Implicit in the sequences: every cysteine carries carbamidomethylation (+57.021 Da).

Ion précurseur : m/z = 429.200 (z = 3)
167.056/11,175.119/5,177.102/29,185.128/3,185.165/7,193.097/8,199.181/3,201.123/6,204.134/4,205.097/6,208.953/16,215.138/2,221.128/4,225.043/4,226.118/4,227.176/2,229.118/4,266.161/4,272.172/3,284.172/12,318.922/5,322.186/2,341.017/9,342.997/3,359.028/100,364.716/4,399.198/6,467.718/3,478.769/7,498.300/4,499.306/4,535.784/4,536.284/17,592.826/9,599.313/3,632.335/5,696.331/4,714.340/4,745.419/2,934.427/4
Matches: {"GFFGYDSIN[+0.9840]HK": "secure"}
Modifications: deamidation on N9
Elemental formula: C60H80N14O18
Intensity explained: 22%
Protein match: NADH dehydrogenase I chain G (nuoG, O66748)
Position in protein: 271-281
Organism: Aquifex aeolicus
Precursor neutral mass: 1284.578 Da
Order taken from the database: G1-F2, G4-Y5, S7-I8, H10-K11
Ion assignments:
- y2, 284.172
- y3, 399.198
- y5, 599.313
- y6, 714.340
- y8, 934.427
- y8(2+), 467.718
- b2, 205.097
- y2-H2O, 266.161
- y6-H2O, 696.331
- a2, 177.102

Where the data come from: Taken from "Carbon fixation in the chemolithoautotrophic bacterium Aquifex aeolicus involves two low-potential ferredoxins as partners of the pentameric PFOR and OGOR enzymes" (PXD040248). The biological material was derived from Aquifex aeolicus. Peptides were generated by digestion with trypsin. The measurements used Q Exactive as the mass spectrometer and HCD for fragmentation.